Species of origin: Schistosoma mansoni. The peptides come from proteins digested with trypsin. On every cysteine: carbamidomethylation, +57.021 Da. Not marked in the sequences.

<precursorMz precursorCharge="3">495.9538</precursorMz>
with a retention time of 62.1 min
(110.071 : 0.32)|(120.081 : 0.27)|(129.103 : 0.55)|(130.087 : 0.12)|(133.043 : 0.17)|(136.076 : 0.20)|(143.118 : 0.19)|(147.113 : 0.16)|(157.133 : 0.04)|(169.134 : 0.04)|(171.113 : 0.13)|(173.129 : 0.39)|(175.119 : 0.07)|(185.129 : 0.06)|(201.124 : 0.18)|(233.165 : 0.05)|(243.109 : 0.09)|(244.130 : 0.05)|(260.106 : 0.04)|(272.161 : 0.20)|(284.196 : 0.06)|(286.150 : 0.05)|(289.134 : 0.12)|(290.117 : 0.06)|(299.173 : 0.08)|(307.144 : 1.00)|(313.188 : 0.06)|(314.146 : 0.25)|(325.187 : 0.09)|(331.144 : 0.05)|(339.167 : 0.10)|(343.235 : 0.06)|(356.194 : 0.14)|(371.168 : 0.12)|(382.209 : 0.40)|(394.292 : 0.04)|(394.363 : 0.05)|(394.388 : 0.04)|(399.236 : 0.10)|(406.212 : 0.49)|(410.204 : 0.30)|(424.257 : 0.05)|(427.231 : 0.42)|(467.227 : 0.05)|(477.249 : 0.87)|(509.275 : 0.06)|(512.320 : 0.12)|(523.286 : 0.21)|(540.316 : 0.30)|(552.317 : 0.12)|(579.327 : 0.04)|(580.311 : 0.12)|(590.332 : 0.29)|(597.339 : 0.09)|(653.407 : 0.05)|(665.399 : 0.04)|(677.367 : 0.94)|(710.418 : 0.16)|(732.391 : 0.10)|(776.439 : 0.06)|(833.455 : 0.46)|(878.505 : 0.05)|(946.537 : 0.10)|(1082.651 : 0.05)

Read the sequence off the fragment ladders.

The precursor sits at m/z 495.9538 with charge 3+, so the neutral mass is 1484.840 Da.

y series, read from the C-terminus, beginning at water plus a proton (19.018):
y1 147.113: +128.095 = K
y2 307.144: +160.031 = C(+57.02)
y3 406.212: +99.068 = V
y4 477.249: +71.037 = A
y5 590.332: +113.083 = L/I
y6 677.367: +87.035 = S
y7 776.439: +99.072 = V
y8 833.455: +57.016 = G
y9 946.537: +113.082 = L/I
From the end of the y ladder to the whole peptide (MH+): 539.31 = residues not identified by this step

b series read N-terminus first; origin at a proton (1.007):
b2 171.113: +170.106 = maybe A + V, or G + L/I; order not shown
b4 356.194: +185.081 = maybe A + N, or G + Q; order not shown
b5 427.231: +71.037 = A
b6 540.316: +113.085 = L/I
b7 653.407: +113.091 = L/I
b8 710.418: +57.011 = G

Result: [170.106 Da][185.081 Da]ALLGVSLAVCK, incomplete where a mass is shown. L = Leu or Ile.

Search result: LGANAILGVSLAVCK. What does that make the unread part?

LG accounts for the 170.106 gap (calc. 170.106).
AN accounts for the 185.081 gap (calc. 185.080).
Whole peptide: calculated 1484.838 Da, measured 1484.840.

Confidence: high
Fragment assignments:
m/z 129.103: y1-H2O+
m/z 130.087: y1-NH3+
m/z 133.043: immonium C(cam)
m/z 143.118: a2+
m/z 147.113: y1+
m/z 157.133: internal-AI-CO
m/z 171.113: b2+
m/z 173.129: internal-SL-CO
m/z 185.129: internal-AI
m/z 201.124: internal-SL
m/z 243.109: internal-GAN
m/z 244.130: internal-GVS
m/z 260.106: internal-VC
m/z 272.161: internal-SLA
m/z 284.196: internal-ILG
m/z 289.134: y2-H2O+
m/z 290.117: y2-NH3+
m/z 299.173: internal-NAI
m/z 307.144: y2+
m/z 314.146: internal-GANA
m/z 331.144: internal-AVC
m/z 339.167: b4-NH3+
m/z 356.194: b4+
m/z 399.236: a5+
m/z 406.212: y3+
m/z 410.204: b5-NH3+
m/z 427.231: b5+
m/z 477.249: y4+
m/z 512.320: a6+
m/z 523.286: b6-NH3+
m/z 540.316: b6+
m/z 590.332: y5+
m/z 653.407: b7+
m/z 677.367: y6+
m/z 710.418: b8+
m/z 776.439: y7+
m/z 833.455: y8+
m/z 878.505: b10-H2O+
m/z 946.537: y9+